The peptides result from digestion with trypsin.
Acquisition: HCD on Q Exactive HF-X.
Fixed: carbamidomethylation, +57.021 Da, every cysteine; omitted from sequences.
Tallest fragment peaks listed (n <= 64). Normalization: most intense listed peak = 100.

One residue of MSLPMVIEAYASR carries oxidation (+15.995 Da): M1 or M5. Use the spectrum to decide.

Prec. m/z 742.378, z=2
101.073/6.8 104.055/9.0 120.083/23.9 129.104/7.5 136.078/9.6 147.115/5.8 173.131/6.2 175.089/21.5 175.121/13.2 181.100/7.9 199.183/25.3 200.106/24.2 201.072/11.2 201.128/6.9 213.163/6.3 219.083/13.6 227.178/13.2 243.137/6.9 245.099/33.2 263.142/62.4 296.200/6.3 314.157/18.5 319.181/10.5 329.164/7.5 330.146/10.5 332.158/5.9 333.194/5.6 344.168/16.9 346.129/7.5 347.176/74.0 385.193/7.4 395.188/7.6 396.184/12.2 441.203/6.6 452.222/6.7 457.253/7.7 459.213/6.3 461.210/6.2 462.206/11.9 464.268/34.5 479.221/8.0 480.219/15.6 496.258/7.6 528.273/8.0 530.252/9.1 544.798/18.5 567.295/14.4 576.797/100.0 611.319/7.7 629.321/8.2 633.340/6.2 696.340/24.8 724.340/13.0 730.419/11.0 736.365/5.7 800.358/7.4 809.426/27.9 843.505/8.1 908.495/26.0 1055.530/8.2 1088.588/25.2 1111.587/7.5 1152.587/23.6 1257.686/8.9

Localized to M5: MSLPM[+15.9949]VIEAYASR. There is a fit between b2 at 219.083, y10++ at 576.797 and y10 at 1152.587 and M5, and none between b2 at 219.083, y10++ at 576.797 and y10 at 1152.587 and M1.

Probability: 99%
Annotated peaks: 104.055 immonium M, 136.078 immonium Y, 175.121 y1, 201.072 b2-H2O, 219.083 b2, 314.157 b3-H2O, 333.194 y3, 344.168 internal PM[+15.9949]V, 457.253 internal LPM[+15.9949]V, 496.258 y4, 528.273 y9++, 544.798 y10-CH4SO++, 567.295 y5, 576.797 y10++, 633.340 y11++, 696.340 y6, 809.426 y7, 908.495 y8, 1055.530 y9, 1088.588 y10-CH4SO, 1152.587 y10